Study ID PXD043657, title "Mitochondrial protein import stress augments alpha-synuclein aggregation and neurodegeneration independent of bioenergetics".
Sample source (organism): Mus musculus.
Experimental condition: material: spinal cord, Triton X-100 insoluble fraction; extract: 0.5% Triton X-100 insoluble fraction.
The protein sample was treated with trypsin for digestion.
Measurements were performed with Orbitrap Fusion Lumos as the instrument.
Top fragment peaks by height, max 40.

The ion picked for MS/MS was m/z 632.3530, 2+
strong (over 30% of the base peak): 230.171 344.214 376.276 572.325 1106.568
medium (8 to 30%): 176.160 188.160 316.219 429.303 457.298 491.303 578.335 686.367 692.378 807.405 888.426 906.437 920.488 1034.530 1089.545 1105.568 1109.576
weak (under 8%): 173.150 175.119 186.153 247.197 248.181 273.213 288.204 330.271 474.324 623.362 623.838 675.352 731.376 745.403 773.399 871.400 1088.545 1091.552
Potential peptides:
#1 (+229.16)-NIDNSDK(+229.16)	0.99
Molecular formula: C47[13C]8H92N12[15N]2O19
Calculated mass: 1262.6872 Da
Intensity explained: 71%
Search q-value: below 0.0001
Source protein: BAG family molecular chaperone regulator 2 (Bag2, Q91YN9)
Location: 180-186
Observed mass: 1262.691 Da
Stretches of unproven order: none
Fragment annotation: 230.17 (intact tag) | 376.28 (y1) | 344.21 (b1) | 572.33 (b3) | 692.38 (y4) | 888.43 (b6) | 807.41 (y5) | 429.30 (a2) | 316.22 (a1) | 457.30 (b2) | 920.49 (y6) | 686.37 (b4) | 578.34 (y3) | 491.30 (y2) | 623.84 (prec-17^2+) | 773.40 (b5) | 675.35 (y4-17) | 745.40 (a5) | 871.40 (b6-17)